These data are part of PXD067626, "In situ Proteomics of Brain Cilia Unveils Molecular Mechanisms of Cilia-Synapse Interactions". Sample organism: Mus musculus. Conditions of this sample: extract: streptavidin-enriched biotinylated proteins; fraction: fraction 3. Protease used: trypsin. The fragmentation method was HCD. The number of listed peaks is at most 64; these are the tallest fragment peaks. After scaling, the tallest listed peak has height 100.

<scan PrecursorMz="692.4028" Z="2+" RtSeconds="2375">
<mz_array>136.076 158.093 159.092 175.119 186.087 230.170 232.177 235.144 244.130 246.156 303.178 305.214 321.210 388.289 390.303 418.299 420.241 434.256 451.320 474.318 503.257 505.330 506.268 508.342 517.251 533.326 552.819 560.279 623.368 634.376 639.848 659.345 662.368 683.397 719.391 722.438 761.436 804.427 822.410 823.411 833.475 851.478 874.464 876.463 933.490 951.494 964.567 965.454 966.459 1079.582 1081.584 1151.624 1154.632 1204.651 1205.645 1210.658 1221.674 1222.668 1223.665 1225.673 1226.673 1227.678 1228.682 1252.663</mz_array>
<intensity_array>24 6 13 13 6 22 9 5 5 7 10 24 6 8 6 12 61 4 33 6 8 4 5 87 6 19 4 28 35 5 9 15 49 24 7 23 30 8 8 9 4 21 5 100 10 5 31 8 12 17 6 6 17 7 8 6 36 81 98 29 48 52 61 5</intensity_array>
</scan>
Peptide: (+304.21)-DIEVDGK(+304.21)
Estimated probability: 99%
PTMs: a TMTpro tag on the N-terminus and a TMTpro tag on K7 | Matched intensity: 42% | Measured neutral mass: 1382.791 Da
Annotated peaks:
intact tag: 305.214
b(1): 420.241
y(1): 451.320
a(2): 505.330
y(2): 508.342
b(2): 533.326
y(3): 623.368
a(3): 634.376
b(3): 662.368
p-H2O^2: 683.397
y(4): 722.438
b(4): 761.436
y(5)-H2O: 833.475
y(5): 851.478
b(5): 876.463
b(6): 933.490
y(6): 964.567